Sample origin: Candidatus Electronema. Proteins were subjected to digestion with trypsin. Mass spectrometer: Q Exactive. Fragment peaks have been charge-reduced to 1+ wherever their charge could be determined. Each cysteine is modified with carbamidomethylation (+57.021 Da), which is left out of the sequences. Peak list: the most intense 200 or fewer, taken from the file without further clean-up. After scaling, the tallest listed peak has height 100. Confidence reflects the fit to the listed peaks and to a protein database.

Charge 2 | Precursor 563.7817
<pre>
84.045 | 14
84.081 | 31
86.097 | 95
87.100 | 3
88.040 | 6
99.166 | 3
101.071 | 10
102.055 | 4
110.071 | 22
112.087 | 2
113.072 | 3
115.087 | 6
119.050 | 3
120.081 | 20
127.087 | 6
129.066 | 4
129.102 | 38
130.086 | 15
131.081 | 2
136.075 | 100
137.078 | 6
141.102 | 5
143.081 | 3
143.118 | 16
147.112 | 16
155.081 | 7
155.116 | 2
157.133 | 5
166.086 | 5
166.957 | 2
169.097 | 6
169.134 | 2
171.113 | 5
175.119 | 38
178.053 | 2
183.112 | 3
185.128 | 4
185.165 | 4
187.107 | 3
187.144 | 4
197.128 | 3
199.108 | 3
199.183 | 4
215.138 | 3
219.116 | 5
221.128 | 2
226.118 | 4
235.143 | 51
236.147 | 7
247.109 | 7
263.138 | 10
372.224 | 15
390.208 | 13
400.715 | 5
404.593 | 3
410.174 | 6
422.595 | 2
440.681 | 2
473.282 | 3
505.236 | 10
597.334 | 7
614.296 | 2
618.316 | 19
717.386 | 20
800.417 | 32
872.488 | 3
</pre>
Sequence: YVM[+15.9949]VIDQSR 99%
Modified residues: oxidation on M3
Molecular formula: C48H79N13O16S
Intensity explained: 55%
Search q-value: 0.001
From protein: Fe-S-cluster-containing dehydrogenase component (CDV28_11142, A0A521G270)
Residues: 4-12
Observed mass: 1125.549 Da
Residues whose order the peaks leave open: Y1-V2, Q7-S8
Assigned peaks: 175.119 -> y1 | 390.208 -> y3 | 505.236 -> y4 | 618.316 -> y5 | 717.386 -> y6 | 263.138 -> b2 | 410.174 -> b3 | 235.143 -> a2 | 219.116 -> internal-VM[+15.9949]-28 | 247.109 -> internal-VM[+15.9949] | 84.045 -> imm. Q-17 | 86.097 -> imm. L/I | 88.040 -> imm. D | 101.071 -> imm. Q | 112.087 -> imm. R-17 | 136.075 -> imm. Y | 87.100 -> imm. L/I isotope | 137.078 -> imm. Y isotope | 236.147 -> a2 isotope